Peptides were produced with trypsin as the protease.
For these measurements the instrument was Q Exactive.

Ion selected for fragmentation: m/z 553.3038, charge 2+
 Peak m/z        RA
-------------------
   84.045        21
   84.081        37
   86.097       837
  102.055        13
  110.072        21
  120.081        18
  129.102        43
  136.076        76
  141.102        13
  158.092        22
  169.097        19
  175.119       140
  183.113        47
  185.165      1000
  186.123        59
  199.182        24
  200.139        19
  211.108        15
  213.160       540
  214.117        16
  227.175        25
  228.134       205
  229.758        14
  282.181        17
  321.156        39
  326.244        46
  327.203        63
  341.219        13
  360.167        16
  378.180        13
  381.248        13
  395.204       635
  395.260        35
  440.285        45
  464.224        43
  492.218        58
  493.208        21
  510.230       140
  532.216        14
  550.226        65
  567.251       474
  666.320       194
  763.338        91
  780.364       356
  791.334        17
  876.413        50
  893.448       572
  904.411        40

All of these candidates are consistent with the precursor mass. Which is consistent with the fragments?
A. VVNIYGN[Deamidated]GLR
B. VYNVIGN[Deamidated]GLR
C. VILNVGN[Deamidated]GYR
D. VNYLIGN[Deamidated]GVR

C, VILNVGN[Deamidated]GYR.

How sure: 99%
Peak annotations:
- 175.12: y1+
- 395.20: y3+
- 510.23: y4+
- 567.25: y5+
- 666.32: y6+
- 780.36: y7+
- 893.45: y8+
- 213.16: b2+
- 326.24: b3+
- 440.29: b4+
- 158.09: y1-NH3+
- 321.16: y2-NH3+
- 378.18: y3-NH3+
- 492.22: y4-H2O+
- 493.21: y4-NH3+
- 550.23: y5-NH3+
- 763.34: y7-NH3+
- 876.41: y8-NH3+
- 185.17: a2+
- 186.12: int(NV-CO)
- 199.18: int(IL-CO)
- 200.14: int(LN-CO)
- 214.12: int(NV)
- 227.18: int(IL)
- 228.13: int(LN)
- 327.20: int(LNV)
- 341.22: int(ILN)
- 86.10: immonium L/I
- 136.08: immonium Y